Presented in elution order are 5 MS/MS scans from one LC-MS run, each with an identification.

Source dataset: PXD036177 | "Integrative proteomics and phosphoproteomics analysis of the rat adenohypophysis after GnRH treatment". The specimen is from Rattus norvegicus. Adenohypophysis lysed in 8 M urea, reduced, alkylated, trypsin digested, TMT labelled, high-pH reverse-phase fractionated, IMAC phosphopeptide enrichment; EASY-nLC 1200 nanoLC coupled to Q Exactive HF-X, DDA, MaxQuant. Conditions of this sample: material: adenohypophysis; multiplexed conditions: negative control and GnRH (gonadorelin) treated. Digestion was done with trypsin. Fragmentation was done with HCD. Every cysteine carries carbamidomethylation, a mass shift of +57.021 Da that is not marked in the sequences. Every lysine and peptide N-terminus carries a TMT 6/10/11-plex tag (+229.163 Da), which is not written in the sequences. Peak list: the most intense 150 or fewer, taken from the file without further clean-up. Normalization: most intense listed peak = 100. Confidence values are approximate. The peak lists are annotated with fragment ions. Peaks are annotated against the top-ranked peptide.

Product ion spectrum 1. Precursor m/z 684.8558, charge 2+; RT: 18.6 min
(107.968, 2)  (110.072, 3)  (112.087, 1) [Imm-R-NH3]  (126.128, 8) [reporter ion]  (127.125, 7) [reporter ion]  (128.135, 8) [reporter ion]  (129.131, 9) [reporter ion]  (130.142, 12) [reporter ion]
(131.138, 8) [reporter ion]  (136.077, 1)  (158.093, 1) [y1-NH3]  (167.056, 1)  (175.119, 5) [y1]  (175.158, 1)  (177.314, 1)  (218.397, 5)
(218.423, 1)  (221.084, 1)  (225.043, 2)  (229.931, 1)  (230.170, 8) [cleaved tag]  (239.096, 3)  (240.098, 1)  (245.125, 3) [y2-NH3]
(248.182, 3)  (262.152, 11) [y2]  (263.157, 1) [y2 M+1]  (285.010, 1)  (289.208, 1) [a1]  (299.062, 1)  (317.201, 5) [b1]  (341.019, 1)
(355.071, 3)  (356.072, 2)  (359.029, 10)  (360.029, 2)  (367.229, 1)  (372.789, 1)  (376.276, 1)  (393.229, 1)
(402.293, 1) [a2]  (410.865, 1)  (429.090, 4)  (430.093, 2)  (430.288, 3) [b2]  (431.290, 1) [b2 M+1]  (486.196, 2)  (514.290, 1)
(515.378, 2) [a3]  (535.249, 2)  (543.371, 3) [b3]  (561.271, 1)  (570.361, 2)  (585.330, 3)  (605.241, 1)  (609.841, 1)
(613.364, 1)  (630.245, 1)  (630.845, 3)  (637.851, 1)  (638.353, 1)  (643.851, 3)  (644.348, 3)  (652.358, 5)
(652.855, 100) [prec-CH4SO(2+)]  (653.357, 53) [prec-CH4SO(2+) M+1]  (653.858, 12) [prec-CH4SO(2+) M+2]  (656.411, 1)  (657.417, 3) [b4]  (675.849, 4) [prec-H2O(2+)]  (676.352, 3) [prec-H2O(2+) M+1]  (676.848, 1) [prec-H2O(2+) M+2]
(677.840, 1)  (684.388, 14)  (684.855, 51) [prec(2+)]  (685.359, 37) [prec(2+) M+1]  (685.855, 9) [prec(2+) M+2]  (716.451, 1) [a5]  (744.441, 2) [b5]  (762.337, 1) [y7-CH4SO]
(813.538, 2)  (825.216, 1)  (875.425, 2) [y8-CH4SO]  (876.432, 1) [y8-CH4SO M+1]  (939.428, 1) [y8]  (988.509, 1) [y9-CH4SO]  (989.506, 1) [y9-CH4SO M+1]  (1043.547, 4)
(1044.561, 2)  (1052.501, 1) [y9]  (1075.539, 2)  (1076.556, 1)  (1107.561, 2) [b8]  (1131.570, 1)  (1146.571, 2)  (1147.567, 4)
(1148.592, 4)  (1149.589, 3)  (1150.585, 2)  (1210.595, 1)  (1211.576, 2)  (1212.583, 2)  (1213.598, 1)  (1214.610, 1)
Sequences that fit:
  SIINSM[Oxidation]SESR (confidence 99%)
Mods: oxidation on M6; Intensity explained: 74%; Backbone bonds with an ion: 7 of 9; Taxon: Rattus norvegicus; Residues the ladder does not order: M6-E8

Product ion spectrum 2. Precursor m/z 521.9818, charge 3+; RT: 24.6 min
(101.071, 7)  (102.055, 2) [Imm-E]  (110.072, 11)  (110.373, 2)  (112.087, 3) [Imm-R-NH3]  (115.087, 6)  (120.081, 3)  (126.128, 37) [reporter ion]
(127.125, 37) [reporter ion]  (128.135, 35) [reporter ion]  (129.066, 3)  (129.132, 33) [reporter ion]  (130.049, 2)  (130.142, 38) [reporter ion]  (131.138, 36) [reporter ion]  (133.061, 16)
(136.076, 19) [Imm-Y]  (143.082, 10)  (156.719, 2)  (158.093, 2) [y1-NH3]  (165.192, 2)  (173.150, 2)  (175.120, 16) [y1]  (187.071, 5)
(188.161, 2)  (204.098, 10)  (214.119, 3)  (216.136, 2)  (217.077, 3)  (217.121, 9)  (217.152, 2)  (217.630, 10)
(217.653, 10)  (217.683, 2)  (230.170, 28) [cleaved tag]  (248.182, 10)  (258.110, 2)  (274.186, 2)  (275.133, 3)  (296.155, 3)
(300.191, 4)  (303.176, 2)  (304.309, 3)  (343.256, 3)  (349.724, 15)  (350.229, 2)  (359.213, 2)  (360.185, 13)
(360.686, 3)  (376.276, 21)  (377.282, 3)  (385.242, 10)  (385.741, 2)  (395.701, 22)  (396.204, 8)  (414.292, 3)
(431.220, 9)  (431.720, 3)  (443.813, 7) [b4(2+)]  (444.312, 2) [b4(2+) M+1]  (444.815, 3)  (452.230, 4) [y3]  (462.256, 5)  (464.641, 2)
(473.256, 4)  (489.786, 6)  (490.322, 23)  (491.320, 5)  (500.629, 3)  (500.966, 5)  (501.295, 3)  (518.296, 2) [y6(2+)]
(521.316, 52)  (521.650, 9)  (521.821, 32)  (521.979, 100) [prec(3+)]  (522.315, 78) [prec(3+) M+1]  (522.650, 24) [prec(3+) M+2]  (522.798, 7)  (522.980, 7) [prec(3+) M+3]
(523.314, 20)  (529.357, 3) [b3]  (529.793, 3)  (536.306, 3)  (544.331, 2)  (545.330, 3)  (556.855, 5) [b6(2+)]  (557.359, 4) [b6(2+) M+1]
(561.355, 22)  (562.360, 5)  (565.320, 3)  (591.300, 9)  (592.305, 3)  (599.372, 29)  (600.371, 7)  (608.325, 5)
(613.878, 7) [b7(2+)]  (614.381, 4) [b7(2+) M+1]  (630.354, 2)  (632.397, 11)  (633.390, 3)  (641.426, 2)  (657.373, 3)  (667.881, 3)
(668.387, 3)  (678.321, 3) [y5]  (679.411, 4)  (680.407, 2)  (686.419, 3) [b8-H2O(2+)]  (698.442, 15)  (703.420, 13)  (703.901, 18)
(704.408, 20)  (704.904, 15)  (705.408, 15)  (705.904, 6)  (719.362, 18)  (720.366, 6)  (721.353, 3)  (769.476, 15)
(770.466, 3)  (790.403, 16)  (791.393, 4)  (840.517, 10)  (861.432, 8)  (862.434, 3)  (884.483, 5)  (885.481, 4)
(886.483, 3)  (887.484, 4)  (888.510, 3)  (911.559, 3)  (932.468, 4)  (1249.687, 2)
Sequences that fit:
  SLVKPENYR (confidence 90%)
Mods: only the fixed ones; Intensity explained: 40%; Backbone bonds with an ion: 5 of 8; Taxon: Rattus norvegicus; Residues the ladder does not order: S1-V3, P5-E6

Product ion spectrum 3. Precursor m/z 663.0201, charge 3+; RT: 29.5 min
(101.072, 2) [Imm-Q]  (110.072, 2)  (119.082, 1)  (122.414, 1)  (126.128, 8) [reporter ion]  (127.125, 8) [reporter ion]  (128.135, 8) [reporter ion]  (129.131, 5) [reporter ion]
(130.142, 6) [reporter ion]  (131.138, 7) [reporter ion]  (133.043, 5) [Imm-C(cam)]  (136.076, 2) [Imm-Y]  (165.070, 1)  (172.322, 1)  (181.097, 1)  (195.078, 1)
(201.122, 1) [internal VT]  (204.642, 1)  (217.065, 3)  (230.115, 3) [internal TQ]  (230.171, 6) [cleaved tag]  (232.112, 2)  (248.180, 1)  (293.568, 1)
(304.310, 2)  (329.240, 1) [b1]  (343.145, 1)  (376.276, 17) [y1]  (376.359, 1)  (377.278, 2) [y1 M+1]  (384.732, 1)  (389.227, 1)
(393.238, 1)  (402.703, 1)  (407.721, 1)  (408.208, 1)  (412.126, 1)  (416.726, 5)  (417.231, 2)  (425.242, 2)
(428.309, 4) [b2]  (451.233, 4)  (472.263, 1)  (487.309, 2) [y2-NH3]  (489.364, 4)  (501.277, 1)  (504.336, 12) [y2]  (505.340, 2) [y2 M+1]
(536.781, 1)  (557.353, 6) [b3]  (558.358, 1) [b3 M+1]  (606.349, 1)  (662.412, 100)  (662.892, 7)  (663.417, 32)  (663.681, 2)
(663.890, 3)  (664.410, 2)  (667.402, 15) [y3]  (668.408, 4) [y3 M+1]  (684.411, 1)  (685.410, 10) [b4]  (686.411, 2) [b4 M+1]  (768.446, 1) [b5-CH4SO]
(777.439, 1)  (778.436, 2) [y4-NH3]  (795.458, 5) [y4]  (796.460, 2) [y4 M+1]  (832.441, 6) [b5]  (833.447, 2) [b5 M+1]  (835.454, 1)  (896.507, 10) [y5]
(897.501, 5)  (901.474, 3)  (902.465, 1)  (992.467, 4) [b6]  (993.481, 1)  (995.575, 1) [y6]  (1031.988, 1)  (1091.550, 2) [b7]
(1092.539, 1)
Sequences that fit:
  VVEQM[Oxidation]CVTQYQK (confidence 99%)
Mods: oxidation on M5; Intensity explained: 46%; Backbone bonds with an ion: 11 of 11; Taxon: Rattus norvegicus; Residues the ladder does not order: none

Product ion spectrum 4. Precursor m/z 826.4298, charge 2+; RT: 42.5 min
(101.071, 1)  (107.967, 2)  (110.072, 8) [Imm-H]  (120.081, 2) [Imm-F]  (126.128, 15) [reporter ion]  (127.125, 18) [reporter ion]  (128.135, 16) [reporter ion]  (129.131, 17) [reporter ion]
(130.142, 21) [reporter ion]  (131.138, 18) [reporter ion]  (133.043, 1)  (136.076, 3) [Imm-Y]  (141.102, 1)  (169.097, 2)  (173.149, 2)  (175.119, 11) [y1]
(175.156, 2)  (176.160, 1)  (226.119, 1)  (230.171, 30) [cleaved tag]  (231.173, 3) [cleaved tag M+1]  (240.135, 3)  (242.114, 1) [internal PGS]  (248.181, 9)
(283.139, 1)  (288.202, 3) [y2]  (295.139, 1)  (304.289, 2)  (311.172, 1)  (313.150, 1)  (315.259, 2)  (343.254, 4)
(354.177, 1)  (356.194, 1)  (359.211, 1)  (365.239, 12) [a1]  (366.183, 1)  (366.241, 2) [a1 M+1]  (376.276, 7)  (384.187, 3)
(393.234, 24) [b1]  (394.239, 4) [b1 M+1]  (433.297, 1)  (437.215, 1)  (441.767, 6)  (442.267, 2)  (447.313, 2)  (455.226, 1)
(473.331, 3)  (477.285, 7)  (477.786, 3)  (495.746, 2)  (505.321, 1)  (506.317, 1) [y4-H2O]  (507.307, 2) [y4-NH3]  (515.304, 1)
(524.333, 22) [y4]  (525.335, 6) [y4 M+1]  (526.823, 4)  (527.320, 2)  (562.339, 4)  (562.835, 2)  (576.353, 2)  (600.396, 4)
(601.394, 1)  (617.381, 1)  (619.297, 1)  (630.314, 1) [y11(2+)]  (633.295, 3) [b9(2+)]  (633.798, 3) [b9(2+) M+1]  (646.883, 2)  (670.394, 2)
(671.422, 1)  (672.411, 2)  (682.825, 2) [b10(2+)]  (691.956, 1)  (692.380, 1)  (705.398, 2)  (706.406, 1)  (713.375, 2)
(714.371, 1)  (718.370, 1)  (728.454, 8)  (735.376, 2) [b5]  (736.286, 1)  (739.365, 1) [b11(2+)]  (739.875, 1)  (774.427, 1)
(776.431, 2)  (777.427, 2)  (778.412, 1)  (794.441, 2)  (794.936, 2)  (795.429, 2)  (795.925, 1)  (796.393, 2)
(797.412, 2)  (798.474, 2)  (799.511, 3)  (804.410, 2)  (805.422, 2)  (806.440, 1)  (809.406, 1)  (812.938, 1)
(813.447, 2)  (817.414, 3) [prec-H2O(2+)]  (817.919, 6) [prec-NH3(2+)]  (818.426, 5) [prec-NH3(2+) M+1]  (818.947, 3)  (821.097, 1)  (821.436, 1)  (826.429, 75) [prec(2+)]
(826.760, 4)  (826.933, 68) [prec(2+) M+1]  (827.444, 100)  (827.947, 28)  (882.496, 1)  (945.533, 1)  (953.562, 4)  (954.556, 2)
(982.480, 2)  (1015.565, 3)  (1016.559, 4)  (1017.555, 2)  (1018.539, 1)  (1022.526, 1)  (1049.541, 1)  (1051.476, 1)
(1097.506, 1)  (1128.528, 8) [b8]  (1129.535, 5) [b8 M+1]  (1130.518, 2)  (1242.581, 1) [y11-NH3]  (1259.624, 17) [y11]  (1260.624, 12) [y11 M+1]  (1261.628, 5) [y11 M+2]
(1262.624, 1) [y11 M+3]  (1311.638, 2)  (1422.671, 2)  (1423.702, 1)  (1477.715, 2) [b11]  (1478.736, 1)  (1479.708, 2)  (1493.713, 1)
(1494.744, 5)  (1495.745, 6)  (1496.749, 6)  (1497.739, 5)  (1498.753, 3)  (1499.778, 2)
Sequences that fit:
  YPGSTFMDHVLR (confidence 95%)
Mods: only the fixed ones; Intensity explained: 56%; Backbone bonds with an ion: 6 of 11; Taxon: Rattus norvegicus; Residues the ladder does not order: P2-T5, F6-D8

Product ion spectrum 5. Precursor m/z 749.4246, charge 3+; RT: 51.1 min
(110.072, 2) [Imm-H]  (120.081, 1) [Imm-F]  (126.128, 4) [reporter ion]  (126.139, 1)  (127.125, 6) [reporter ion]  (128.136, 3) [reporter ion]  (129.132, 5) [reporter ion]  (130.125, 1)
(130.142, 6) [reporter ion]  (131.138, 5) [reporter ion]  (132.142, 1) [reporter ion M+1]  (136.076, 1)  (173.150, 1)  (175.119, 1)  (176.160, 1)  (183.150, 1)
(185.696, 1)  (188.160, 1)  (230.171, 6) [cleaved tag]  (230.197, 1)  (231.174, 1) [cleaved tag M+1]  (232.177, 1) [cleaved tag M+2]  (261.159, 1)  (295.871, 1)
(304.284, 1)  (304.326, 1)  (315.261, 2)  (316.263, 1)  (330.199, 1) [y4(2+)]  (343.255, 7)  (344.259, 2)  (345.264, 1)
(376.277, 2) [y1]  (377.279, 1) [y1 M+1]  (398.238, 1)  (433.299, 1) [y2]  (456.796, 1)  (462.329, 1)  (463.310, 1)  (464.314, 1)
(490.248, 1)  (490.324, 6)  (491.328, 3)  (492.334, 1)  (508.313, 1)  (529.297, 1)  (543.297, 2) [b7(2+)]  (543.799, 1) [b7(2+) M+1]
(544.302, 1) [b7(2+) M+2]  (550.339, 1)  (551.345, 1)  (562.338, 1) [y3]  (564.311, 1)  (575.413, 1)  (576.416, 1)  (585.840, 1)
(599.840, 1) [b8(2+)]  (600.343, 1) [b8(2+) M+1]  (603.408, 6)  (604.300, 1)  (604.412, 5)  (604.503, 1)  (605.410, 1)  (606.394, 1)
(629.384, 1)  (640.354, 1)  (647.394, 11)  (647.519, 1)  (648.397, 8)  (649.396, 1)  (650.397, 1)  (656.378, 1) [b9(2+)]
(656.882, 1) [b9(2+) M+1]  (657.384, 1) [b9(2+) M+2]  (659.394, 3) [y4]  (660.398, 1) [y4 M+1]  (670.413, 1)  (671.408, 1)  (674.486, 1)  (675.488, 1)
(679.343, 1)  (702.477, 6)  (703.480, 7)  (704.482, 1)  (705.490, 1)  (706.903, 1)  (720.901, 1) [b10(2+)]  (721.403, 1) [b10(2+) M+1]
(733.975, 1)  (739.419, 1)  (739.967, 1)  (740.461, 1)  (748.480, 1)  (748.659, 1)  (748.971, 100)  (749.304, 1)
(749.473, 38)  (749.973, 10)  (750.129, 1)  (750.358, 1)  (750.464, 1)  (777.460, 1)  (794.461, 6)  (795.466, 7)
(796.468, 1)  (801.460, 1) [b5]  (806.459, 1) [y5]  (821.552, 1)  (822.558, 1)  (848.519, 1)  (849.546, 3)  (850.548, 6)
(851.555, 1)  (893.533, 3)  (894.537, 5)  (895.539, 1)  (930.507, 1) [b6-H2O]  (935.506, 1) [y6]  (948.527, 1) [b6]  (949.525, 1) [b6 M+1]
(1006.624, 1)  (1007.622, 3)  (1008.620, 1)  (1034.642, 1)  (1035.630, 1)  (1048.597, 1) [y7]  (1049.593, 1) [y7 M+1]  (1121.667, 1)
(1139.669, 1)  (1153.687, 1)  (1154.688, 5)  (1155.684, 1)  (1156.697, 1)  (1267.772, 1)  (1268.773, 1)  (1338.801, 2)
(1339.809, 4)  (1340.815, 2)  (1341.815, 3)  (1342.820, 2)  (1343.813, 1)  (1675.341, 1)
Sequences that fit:
  VEELTFHLLEFPEGK (confidence 90%)
Mods: only the fixed ones; Intensity explained: 16%; Backbone bonds with an ion: 10 of 14; Residues the ladder does not order: V1-T5
Looks chimeric with: LFIVFPSSK (2+, m/z 748.47): y2 463.310, b2 490.324, y3 550.339, b3 603.408, y4 647.394, b4 702.477, y5 794.461, b5 849.546, y6 893.533, y8 1153.687